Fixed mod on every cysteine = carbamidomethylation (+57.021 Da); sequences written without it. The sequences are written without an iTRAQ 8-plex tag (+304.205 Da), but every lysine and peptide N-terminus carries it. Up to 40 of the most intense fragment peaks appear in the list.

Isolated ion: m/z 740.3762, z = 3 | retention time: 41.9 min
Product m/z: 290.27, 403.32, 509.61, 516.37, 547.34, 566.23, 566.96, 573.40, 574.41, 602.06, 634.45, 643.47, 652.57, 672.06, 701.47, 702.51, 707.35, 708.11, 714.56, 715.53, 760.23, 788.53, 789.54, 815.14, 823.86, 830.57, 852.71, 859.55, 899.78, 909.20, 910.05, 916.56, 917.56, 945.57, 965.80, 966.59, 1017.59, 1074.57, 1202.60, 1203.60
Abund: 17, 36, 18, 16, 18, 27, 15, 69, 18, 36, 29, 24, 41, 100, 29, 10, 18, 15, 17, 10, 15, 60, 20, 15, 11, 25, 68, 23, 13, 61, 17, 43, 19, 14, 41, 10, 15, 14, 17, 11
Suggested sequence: NQSPVDEGATGASQGLLDR
Probability: 99%
Monoisotopic mass: 2218.1133 Da; Share of listed intensity explained: 87%; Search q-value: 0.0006; Measured neutral mass: 2218.107 Da; Residues the ladder does not order: N1-Q2, P4-V5, G8-A9, D18-R19
Labelled peaks:
290.27 y2+
403.32 y3+
516.37 y4+
573.40 y5+
701.47 y6+
788.53 y7+
859.55 y8+
916.56 y9+
1017.59 y10+
509.61 y10++
547.34 b2+
634.45 b3+
830.57 b5+
945.57 b6+
1074.57 b7+
1202.60 b9+
602.06 b9++
652.57 b10++
760.23 b13++
823.86 b14++
852.71 b15++
909.20 b16++
965.80 b17++
643.47 b10-H2O++
672.06 b11-H2O++
815.14 b14-H2O++
574.41 y5+ isotope
702.51 y6+ isotope
789.54 y7+ isotope
917.56 y9+ isotope
1203.60 b9+ isotope

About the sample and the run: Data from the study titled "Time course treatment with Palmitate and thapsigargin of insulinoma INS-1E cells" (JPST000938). Taxon: Rattus rattus. Proteins were digested with trypsin. Acquired on LTQ Orbitrap Velos with CID. Fragment tolerance: 0.5 m/z.